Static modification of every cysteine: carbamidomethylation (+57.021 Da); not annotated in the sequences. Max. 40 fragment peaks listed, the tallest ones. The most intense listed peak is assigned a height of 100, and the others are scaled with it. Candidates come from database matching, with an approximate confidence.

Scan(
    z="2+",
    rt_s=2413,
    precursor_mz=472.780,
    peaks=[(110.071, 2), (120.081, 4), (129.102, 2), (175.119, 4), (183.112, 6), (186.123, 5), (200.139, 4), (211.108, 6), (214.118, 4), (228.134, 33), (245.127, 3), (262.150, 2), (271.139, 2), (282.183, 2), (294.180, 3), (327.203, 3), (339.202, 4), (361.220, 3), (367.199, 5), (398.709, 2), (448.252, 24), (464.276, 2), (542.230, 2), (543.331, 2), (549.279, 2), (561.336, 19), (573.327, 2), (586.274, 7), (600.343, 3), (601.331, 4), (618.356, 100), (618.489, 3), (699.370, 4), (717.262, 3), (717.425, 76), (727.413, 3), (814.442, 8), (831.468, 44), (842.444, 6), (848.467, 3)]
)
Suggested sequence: LNVPFQVK 0.95
PTMs: none
Calculated mass: 943.5491 Da
Intensity explained: 72%
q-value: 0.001
Protein match: Sesquipedalian (Pheta1, A0ABK0LS26)
Organism: Rattus norvegicus
Order not shown by the fragments: P4-Q6, V7-K8
Fragment ions: y(5) = 618.36; y(6) = 717.43; y(7) = 831.47; b(2) = 228.13; b(3) = 327.20; b(6) = 699.37; y(1)-H2O = 129.10; y(5)-NH3 = 601.33; y(7)-NH3 = 814.44; b(2)-NH3 = 211.11; a(2) = 200.14; prec-NH3^2 = 464.28; NV-CO internal = 186.12; NV internal = 214.12; PF internal = 245.13; F immonium = 120.08

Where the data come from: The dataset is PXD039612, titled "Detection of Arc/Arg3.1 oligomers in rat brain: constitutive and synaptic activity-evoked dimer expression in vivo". The sample was sourced from Rattus norvegicus. Protease: trypsin. Instrument: Orbitrap Exploris 480 (fragmentation by HCD).